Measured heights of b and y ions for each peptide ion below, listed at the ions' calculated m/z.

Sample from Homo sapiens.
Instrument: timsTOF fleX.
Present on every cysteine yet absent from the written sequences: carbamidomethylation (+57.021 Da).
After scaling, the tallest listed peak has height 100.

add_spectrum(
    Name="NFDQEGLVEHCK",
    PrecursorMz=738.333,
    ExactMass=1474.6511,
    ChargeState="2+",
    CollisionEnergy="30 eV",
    x=np.array([634.247, 691.268, 842.419, 903.421, 971.461, 1099.520, 1214.547]),
    ab=np.array([61, 79, 42, 100, 77, 73, 87]),
    annotation=["b5+", "b6+", "y7+", "b8+", "y8+", "y9+", "y10+"]
)

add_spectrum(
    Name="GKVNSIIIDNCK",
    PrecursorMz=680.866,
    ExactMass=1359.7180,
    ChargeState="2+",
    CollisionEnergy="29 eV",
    x=np.array([599.351, 649.297, 762.381, 825.519, 962.498, 1076.541]),
    ab=np.array([42, 49, 55, 9, 20, 100]),
    annotation=["b6+", "y5+", "y6+", "b8+", "y8+", "y9+"]
)

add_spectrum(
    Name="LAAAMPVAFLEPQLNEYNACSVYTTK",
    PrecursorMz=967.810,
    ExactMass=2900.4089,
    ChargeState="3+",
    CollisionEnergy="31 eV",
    x=np.array([248.160, 327.203, 349.208, 458.243, 512.271, 603.777, 611.340, 654.364, 668.298, 698.372, 725.319, 725.401, 781.861, 858.403, 872.470, 894.417, 929.440, 958.938, 985.554, 1015.480, 1043.483, 1089.015, 1114.597, 1124.533, 1206.546, 1222.594, 1335.589, 1562.716]),
    ab=np.array([38, 21, 52, 58, 62, 44, 94, 63, 98, 52, 100, 52, 59, 78, 43, 83, 31, 68, 77, 52, 38, 57, 51, 53, 52, 72, 45, 9]),
    annotation=["y2+", "b4+", "y3+", "b5+", "y4+", "y10++", "y5+", "b7+", "y11++", "y6+", "y12++", "b8+", "y13++", "y7+", "b9+", "y15++", "y8+", "y16++", "b10+", "y17++", "y9+", "y18++", "b11+", "y19++", "y10+", "y21++", "y11+", "y13+"]
)

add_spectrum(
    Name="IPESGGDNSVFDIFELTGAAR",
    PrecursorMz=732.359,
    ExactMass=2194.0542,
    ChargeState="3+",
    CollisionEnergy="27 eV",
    x=np.array([246.156, 317.193, 359.198, 374.215, 432.732, 475.262, 489.274, 541.262, 588.346, 620.322, 656.289, 717.389, 770.332, 857.364, 864.457, 956.432, 1092.568, 1218.527, 1239.637, 1331.611]),
    ab=np.array([18, 100, 61, 99, 76, 74, 49, 15, 49, 84, 41, 83, 39, 34, 90, 38, 40, 39, 15, 7]),
    annotation=["y2+", "y3+", "y7++", "y4+", "y8++", "y5+", "y9++", "b6+", "y6+", "y11++", "b7+", "y7+", "b8+", "b9+", "y8+", "b10+", "y10+", "b12+", "y11+", "b13+"]
)

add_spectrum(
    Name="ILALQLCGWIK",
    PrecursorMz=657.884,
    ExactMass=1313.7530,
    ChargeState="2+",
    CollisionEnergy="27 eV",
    x=np.array([227.175, 298.213, 503.298, 539.355, 652.439, 663.328, 776.412, 904.471, 1017.555, 1088.592]),
    ab=np.array([100, 49, 57, 70, 64, 45, 59, 69, 58, 35]),
    annotation=["b2+", "b3+", "y4+", "b5+", "b6+", "y5+", "y6+", "y7+", "y8+", "y9+"]
)

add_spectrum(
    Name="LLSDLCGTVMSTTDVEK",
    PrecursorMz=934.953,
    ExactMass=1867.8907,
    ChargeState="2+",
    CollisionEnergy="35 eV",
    x=np.array([429.234, 490.251, 692.346, 702.349, 759.371, 779.378, 860.418, 910.419, 959.487, 1009.487, 1090.527, 1110.535, 1327.587, 1440.671]),
    ab=np.array([52, 11, 100, 98, 13, 83, 90, 93, 68, 57, 54, 64, 61, 45]),
    annotation=["b4+", "y4+", "y6+", "b6+", "b7+", "y7+", "b8+", "y8+", "b9+", "y9+", "b10+", "y10+", "y12+", "y13+"]
)

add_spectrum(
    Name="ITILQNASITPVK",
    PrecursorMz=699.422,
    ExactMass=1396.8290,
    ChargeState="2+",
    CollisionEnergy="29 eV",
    x=np.array([215.139, 328.223, 343.234, 441.307, 444.282, 557.366, 569.366, 644.398, 683.409, 715.435, 754.446, 829.478, 841.478, 954.562, 957.536, 1055.609, 1070.620, 1183.704, 1251.731, 1284.752]),
    ab=np.array([73, 56, 58, 86, 62, 85, 31, 79, 54, 67, 46, 54, 19, 46, 100, 57, 56, 59, 41, 39]),
    annotation=["b2+", "b3+", "y3+", "b4+", "y4+", "y5+", "b5+", "y6+", "b6+", "y7+", "b7+", "y8+", "b8+", "b9+", "y9+", "b10+", "y10+", "y11+", "b12+", "y12+"]
)

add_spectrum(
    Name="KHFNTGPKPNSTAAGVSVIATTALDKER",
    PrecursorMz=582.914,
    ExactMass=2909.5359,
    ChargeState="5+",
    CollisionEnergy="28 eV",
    x=np.array([502.772, 527.273, 547.283, 559.314, 652.364, 690.855, 701.899, 731.405, 754.884, 765.928, 804.418, 832.452, 847.934, 933.500, 1004.537]),
    ab=np.array([59, 44, 37, 71, 97, 76, 30, 27, 69, 100, 45, 15, 68, 72, 66]),
    annotation=["y9++", "b4+", "y4+", "y10++", "y12++", "b13++", "y13++", "y6+", "b15++", "y15++", "b16++", "y7+", "b17++", "y8+", "y9+"]
)